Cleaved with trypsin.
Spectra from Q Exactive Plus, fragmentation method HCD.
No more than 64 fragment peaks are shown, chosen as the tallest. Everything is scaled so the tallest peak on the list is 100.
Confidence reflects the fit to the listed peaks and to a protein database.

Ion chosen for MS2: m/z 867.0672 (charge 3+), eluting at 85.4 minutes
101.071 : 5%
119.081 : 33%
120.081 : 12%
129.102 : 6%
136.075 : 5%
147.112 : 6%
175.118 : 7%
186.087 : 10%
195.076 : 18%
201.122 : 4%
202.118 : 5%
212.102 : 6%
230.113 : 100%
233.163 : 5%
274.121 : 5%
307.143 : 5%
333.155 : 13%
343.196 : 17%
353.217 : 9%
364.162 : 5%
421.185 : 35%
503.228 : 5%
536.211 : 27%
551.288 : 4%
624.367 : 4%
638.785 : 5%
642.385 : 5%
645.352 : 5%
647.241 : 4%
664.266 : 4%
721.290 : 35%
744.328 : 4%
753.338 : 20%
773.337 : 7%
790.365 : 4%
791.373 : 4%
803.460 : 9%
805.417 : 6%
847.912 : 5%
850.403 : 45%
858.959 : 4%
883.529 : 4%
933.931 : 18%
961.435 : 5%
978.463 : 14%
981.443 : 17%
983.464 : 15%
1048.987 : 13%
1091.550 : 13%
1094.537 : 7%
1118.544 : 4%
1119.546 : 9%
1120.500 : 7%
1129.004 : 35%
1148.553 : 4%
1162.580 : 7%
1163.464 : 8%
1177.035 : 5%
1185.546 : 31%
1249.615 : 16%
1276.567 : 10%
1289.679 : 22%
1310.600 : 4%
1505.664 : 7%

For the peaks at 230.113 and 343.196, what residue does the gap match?
It works out to 113.083, which fits leucine or isoleucine (L/I) (residue mass 113.084).

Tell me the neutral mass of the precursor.
Using (m/z − 1.00728) × 3, the mass is 2598.180 Da.

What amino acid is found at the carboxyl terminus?
Lysine, symbol K.

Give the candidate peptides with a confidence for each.
TQIC[+57.0215]MVGDRLDTDILFGQN[+0.9840]GGC[+57.0215]K
Confidence: 99%
Lower-ranked matches: n/a

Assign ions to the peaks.
* 101.071 = immonium Q
* 120.081 = immonium F
* 129.102 = y1-H2O
* 147.112 = y1
* 186.087 = GQ internal
* 202.118 = a2
* 212.102 = b2-H2O
* 230.113 = b2
* 274.121 = IC[+57.0215] internal
* 307.143 = y2
* 333.155 = FGQ internal
* 343.196 = b3
* 364.162 = y3
* 421.185 = y4
* 503.228 = b4
* 536.211 = y5
* 647.241 = y6-NH3
* 664.266 = y6
* 721.290 = y7
* 744.328 = b13-H2O^2
* 753.338 = b13^2
* 773.337 = b7-NH3
* 847.912 = y15^2
* 933.931 = y17^2
* 981.443 = y9
* 983.464 = y18^2
* 1048.987 = y19^2
* 1129.004 = y20^2
* 1177.035 = y21-NH3^2
* 1185.546 = y21^2
* 1310.600 = y12
* 1505.664 = b13

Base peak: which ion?
At m/z 230.113: b2, corresponding to the first 2 residues (TQ), charge 1+.